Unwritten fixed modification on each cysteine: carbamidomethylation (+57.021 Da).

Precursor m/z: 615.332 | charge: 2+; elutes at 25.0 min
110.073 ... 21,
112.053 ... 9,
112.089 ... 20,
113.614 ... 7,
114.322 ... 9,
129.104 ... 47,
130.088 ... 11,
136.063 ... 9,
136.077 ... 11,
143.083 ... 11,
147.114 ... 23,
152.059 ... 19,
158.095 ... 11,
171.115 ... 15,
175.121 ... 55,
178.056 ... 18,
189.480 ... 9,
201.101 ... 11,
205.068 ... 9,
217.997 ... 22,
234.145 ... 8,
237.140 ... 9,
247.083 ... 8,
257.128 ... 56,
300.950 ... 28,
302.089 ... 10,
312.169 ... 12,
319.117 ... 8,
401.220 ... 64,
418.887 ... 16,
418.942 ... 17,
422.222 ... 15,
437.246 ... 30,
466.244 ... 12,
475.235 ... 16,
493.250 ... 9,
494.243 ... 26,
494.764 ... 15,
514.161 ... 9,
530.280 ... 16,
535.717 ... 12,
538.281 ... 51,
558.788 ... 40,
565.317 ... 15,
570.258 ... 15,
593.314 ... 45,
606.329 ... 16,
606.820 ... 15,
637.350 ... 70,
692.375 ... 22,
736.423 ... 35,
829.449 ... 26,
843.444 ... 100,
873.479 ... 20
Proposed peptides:
* IGADHVVHPER (firm)
Theoretical neutral mass: 1228.6313 Da
Explained intensity: 52%
Bond coverage: 9 of 10
Protein match: TrkA family potassium uptake protein (CKN69_11330, A0A2R8A1I4)
Residues: 112-122
Observed mass: 1228.649 Da
Order not shown by the fragments: P9-E10
Fragment matches: 175.12 = y1 +R | 401.22 = y3 +PE | 538.28 = y4 +H | 637.35 = y5 +V | 736.42 = y6 +V | 873.48 = y7 +H | 437.25 = y7++ | 494.76 = y8++ +D | 530.28 = y9++ +A | 558.79 = y10++ +G | 171.12 = b2 +IG | 494.24 = b5 +ADH | 593.31 = b6 +V | 829.45 = b8 +VH | 158.10 = y1-NH3 | 466.24 = a5 | 565.32 = a6 | 606.33 = precursor-H2O++ | 606.82 = precursor-NH3++ | 237.14 = int HV | 110.07 = Imm-H | 112.09 = Imm-R-NH3

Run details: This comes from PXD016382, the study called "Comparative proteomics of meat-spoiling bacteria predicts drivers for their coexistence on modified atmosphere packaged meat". The sample: material: bacterial cells; medium: meat simulation medium; time: exponential growth phase. Digest: trypsin. The fragmentation method was HCD, and the measurements were made on Q Exactive HF-X.